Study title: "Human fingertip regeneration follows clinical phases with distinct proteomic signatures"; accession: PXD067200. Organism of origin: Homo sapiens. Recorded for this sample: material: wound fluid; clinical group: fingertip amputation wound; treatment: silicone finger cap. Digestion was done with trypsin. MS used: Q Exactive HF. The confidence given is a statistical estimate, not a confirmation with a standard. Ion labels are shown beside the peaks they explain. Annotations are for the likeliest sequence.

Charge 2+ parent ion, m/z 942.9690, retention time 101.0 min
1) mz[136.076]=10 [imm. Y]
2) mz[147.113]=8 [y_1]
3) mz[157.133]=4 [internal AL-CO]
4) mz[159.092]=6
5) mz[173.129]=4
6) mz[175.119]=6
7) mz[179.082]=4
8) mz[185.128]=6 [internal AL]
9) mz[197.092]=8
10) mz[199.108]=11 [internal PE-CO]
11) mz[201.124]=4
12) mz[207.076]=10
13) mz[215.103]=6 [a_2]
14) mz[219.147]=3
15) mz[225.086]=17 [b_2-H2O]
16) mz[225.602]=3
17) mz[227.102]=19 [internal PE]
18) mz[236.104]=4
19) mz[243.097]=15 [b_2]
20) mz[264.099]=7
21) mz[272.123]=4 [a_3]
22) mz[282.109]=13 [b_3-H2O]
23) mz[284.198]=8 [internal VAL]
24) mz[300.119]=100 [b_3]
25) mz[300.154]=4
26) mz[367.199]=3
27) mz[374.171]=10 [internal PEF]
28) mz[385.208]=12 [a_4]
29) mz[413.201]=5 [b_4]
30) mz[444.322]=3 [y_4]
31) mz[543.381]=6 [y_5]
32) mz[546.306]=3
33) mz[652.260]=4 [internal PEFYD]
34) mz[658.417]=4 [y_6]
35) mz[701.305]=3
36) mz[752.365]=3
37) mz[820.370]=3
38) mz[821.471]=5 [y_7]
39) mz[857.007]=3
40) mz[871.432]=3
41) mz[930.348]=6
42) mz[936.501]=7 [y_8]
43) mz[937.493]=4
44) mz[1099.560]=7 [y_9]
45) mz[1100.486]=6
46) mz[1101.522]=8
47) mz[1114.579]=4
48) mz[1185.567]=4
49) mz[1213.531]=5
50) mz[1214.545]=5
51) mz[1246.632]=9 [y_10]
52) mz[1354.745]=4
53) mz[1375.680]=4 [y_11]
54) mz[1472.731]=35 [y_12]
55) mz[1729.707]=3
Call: [+42.0106]-EAGIPEFYDYDVALIK
Assignment confidence: moderate, 80%
Other contenders: other, very low, 20%
Measured neutral mass: 1883.923 Da